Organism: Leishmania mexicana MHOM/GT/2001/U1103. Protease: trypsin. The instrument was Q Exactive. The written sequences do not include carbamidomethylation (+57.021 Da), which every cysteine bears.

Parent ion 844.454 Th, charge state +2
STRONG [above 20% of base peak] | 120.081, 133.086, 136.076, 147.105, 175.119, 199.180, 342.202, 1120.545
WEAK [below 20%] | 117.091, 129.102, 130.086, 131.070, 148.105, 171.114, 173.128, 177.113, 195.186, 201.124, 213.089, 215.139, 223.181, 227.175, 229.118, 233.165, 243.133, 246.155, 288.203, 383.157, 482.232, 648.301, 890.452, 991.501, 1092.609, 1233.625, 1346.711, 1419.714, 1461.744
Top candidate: LIDLLETNCTNLLR
Posterior probability: 0.99
Share of listed intensity explained: 36% | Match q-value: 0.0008 | Source protein: RNA helicase (LMXM_07_0340, E9AL45) | Protein positions: 137-150 | Observed mass: 1686.893 Da | Residues the ladder does not order: N8-L12
What each peak is: [(175.119, "y(1)"), (199.180, "a(2)"), (227.175, "b(2)"), (288.203, "y(2)"), (342.202, "b(3)"), (890.452, "y(7)"), (991.501, "y(8)"), (1120.545, "y(9)"), (1233.625, "y(10)"), (1346.711, "y(11)"), (1461.744, "y(12)")]